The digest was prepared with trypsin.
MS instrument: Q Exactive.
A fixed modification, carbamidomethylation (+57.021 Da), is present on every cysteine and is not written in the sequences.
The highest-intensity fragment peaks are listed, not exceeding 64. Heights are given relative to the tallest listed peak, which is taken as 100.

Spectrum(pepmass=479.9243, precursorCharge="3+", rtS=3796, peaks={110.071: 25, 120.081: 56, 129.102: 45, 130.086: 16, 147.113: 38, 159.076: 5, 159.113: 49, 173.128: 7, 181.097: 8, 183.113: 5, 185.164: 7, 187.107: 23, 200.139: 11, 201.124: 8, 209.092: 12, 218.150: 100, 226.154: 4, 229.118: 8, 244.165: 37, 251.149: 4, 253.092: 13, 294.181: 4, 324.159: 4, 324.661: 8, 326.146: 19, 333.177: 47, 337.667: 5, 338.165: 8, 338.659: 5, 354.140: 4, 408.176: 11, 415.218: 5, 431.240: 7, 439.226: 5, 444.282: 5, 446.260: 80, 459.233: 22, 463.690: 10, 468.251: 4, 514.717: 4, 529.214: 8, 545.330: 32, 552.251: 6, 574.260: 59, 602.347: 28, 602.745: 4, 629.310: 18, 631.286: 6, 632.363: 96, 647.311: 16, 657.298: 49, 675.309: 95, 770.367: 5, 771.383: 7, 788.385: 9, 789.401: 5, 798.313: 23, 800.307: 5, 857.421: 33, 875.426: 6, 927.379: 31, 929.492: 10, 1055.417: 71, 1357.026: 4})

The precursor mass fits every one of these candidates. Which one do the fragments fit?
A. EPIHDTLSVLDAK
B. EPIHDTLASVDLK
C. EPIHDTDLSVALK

Option A: EPIHDTLSVLDAK. In terms of matched b and y ions, the counts are 6 for A, 3 for B and 1 for C.

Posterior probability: 99%
Peak labels:
110.071,immonium H
129.102,y1-H2O
130.086,y1-NH3
147.113,y1
159.113,int. SV-CO
187.107,int. SV
200.139,y2-H2O
201.124,y2-NH3
209.092,b2-H2O
218.150,y2
229.118,int. LD
251.149,int. IH
253.092,int. HD
333.177,y3
354.140,int. HDT
415.218,int. SVLD
446.260,y4
459.233,b4-H2O
545.330,y5
574.260,b5-H2O
632.363,y6
675.309,b6-H2O
875.426,b8-H2O
Apparently also in the isolation window: REEHMDQEFISASLPK [z=4] - y2 244.165, y4 444.282, b4 552.251, y6 602.347, b8 1055.417